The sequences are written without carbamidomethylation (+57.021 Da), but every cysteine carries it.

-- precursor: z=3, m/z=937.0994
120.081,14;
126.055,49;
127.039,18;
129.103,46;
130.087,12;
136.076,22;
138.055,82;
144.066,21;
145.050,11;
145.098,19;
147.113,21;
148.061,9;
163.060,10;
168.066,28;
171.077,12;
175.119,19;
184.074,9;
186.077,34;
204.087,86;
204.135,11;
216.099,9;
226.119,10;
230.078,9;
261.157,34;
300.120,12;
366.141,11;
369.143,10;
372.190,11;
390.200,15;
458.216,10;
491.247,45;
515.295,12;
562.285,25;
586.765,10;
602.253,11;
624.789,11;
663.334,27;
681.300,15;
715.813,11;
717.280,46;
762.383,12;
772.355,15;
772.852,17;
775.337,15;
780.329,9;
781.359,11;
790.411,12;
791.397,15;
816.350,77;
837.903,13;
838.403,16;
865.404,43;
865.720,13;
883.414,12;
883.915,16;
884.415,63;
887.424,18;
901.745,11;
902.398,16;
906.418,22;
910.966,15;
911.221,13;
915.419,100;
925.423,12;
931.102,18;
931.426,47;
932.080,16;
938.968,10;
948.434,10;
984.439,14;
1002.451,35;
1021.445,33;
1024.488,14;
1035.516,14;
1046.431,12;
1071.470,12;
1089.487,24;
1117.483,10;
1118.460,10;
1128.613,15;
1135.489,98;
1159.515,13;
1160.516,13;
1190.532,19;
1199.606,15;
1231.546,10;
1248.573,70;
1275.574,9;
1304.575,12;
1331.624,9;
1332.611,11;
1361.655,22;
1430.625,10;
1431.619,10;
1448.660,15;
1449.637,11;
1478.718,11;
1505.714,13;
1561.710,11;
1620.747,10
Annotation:
y1: 147.11
y2: 261.16
y3: 390.20
y4: 491.25
y5: 562.29
y6: 663.33
y7: 791.40
y8: 906.42
y9: 1021.45
y10: 1135.49
y11: 1248.57
y11++: 624.79
y12: 1361.66
y14: 1505.71
b5: 602.25
b6: 717.28
b7: 816.35
b8: 915.42
b8++: 458.22
b9: 1002.45
b10: 1089.49
b11: 1190.53
b12: 1304.58
b13++: 681.30
b15: 1561.71
b15++: 781.36
b16++: 837.90
y1-H2O: 129.10
y1-NH3: 130.09
y3-H2O: 372.19
y10-H2O: 1117.48
y10-NH3: 1118.46
y11-NH3: 1231.55
b9-H2O: 984.44
b10-H2O: 1071.47
b11-H2O++: 586.77
b14-H2O: 1430.63
b14-H2O++: 715.81
b15-H2O++: 772.36
b15-NH3++: 772.85
a8: 887.42
precursor-H2O+++: 931.10
precursor-NH3+++: 931.43
int(TN): 216.10
int(ND): 230.08
b16++ iso1: 838.40
b14-H2O iso1: 1431.62
Shortlist: {"NRTDDDVVSSTNGSLLNDDQTATENK": "firm, 99%"}
Monoisotopic mass: 2808.2646 Da | Bond coverage: 21 of 25 | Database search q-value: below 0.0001 | Source protein: Chromo domain-containing protein (101740470, U3U9V0) | Protein positions: 7-32 | Residues whose order the peaks leave open: N1-D5

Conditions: The sample was obtained from Bombyx mori. The sample: extract: HILIC glycopeptide enrichment, trypsin in-solution digest. The proteins were cleaved with trypsin. Acquisition: HCD on Q Exactive HF.